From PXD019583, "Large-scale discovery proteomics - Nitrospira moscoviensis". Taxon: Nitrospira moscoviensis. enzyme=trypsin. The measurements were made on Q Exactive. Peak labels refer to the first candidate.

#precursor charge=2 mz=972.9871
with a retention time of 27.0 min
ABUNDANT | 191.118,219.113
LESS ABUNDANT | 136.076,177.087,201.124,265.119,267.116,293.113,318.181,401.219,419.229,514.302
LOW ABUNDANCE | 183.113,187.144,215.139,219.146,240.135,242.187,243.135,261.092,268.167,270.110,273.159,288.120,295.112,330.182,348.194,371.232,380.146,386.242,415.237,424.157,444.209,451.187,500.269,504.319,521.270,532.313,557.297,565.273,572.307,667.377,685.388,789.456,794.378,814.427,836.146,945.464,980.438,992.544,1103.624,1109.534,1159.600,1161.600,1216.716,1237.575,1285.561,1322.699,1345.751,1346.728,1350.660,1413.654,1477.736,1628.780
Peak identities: 136.076 is imm. Y; 177.087 is y2; 183.113 is int(VT-H2O); 187.144 is int(TL-CO); 191.118 is a2; 201.124 is int(VT); 215.139 is int(TL); 219.113 is b2; 242.187 is int(LK); 243.135 is int(LE); 261.092 is int(EM); 265.119 is int(YE-CO); 267.116 is int(MY-CO); 288.120 is y3-H2O; 293.113 is int(YE); 295.112 is int(MY); 318.181 is b3; 330.182 is int(FVT-H2O); 348.194 is int(FVT); 371.232 is int(LKE); 380.146 is int(YES); 401.219 is b4-H2O; 419.229 is b4; 424.157 is int(EMY); 444.209 is int(KEGE); 451.187 is y4-H2O; 500.269 is int(EKLE); 504.319 is a5; 514.302 is b5-H2O; 532.313 is b5; 789.456 is b7; 1285.561 is y11; 1345.751 is b12; 1413.654 is y12
Possible identities: {"AFVTLKEGEKLEMYESA": "99%"}
Mods: none; Theoretical neutral mass: 1943.9550 Da; Mass error: +2.4 ppm; Explained intensity: 77%; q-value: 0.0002; Organism: Nitrospira moscoviensis; Residues the ladder does not order: A1-F2, G8-E12, M13-E15, S16-A17